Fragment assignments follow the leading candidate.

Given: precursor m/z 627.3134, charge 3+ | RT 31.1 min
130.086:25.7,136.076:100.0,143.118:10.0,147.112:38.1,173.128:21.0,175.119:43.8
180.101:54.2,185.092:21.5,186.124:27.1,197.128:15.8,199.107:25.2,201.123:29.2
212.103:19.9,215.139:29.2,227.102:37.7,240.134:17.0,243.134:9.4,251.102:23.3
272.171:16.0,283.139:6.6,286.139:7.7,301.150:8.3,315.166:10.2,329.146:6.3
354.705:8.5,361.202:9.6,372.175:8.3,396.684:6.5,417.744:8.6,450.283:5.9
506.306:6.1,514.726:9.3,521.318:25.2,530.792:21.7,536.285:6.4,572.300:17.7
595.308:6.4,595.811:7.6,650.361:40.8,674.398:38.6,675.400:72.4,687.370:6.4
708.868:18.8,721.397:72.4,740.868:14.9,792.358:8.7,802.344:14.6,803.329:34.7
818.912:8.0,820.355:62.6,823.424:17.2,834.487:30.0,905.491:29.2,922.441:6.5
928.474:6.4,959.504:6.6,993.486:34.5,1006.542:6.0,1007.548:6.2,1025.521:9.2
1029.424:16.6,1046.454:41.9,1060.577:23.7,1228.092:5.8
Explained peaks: imm(Y) (136.076); y1 (175.119); internal PE-CO (199.107); internal EI-CO (215.139); internal PE (227.102); internal EI (243.134); y6++ (361.202); y7++ (417.744); y3 (450.283); b9-H2O++ (514.726); y4 (521.318); y9++ (530.792); y5 (650.361); y6 (721.397); a7 (792.358); b7-H2O (802.344); b7-NH3 (803.329); b7 (820.355); y7 (834.487); b9-NH3 (1029.424); b9 (1046.454); y9 (1060.577)
Candidates:
* QADREGYPEIAEAFKR, probability 99%
PTMs: none
Molecular formula: C82H126N24O27
Calculated monoisotopic mass: 1878.9224 Da
Matched intensity: 49%
Bond coverage: 7 of 15
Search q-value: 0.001
Neutral mass: 1878.918 Da
Order not fixed by the main ion series: Q1-Y7, P8-E9, F14-K15

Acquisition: The digest was prepared with trypsin. Instrument for these spectra: Q Exactive HF.